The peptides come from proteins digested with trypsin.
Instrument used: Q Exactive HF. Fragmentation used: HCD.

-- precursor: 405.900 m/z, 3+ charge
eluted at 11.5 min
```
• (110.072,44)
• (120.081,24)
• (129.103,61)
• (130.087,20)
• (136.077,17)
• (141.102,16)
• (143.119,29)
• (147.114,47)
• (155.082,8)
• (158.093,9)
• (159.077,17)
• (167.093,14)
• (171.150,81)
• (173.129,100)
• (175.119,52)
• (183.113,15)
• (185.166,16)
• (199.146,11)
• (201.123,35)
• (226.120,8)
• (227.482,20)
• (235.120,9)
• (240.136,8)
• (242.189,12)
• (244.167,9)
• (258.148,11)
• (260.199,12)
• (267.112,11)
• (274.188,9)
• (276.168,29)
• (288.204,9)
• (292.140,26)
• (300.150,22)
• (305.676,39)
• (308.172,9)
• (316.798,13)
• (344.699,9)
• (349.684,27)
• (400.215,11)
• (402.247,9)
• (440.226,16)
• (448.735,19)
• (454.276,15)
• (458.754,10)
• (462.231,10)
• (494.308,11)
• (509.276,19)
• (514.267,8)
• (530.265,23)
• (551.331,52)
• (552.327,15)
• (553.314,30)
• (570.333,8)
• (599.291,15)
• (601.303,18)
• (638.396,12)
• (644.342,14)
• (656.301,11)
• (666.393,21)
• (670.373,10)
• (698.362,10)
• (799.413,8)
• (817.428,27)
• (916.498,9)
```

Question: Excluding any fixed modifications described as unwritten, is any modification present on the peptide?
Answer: Yes. Modification(s): carbamidomethylation on H8.

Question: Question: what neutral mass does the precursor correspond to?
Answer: Neutral mass = 3 × (m/z − 1.00728) = 1214.678 Da.

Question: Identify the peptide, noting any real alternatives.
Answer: VVTVEHPH[Carbamidomethyl]LK (highly likely, 90%)

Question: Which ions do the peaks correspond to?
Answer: imm. H = 110.072; y(1)-18 = 129.103; y(1)-17 = 130.087; y(1) = 147.114; a(2) = 171.150; b(2) = 199.146; y(2)-18 = 242.189; y(2) = 260.199; y(4)^2 = 276.168; y(5)^2 = 344.699; y(6)-18^2 = 400.215; y(3) = 454.276; y(7)^2 = 458.754; y(8)^2 = 509.276; y(4) = 551.331; y(6)-18 = 799.413; y(6) = 817.428; y(7) = 916.498